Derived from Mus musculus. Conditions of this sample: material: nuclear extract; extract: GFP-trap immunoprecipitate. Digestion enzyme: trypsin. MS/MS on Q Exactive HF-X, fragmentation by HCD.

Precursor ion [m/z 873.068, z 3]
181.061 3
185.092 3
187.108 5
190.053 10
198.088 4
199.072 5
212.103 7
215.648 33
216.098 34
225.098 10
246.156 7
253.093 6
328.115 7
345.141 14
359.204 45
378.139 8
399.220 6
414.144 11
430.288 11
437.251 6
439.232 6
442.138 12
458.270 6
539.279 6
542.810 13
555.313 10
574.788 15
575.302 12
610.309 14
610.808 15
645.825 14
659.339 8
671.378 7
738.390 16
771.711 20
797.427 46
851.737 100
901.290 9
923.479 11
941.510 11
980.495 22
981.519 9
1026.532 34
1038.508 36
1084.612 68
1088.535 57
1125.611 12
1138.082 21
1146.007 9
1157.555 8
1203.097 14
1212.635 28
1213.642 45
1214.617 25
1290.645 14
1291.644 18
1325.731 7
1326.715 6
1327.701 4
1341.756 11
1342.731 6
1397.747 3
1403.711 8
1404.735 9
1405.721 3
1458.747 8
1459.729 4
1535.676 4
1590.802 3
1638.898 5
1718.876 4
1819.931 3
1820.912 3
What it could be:
1) [+42.0106]-M[+15.9949]DHTDNELQGTNSSGSLGGLDVRR - good, 90%
Mods: acetylation on the N-terminus and oxidation on M1 | Molecular formula: C103H169N35O43S | Calculated monoisotopic mass: 2616.1834 Da | Share of listed intensity explained: 30% | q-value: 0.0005 | Protein: E3 ubiquitin-protein ligase Hakai (Cbll1, Q9JIY2) | Residues: 1-24 | Observed mass: 2616.182 Da
Fragment assignments:
190.053: b1
215.648: y3^2
378.139: b3-CH4SO
414.144: a3
430.288: y3
442.138: b3
659.339: y13^2
738.390: y15^2
771.711: y22^3
851.737: p-CH4SO^3
901.290: b7
923.479: y18^2
980.495: y19^2
1088.535: y21^2
Probable second peptide in the scan: SVLHPPGSSSQAAAISVQTPQNVPSR/3 at m/z 872.46, with b2 187.108, y3 359.204, b4 437.251, y4 458.270, y7 797.427, y9 1026.532, y11 1212.635, b14 1290.645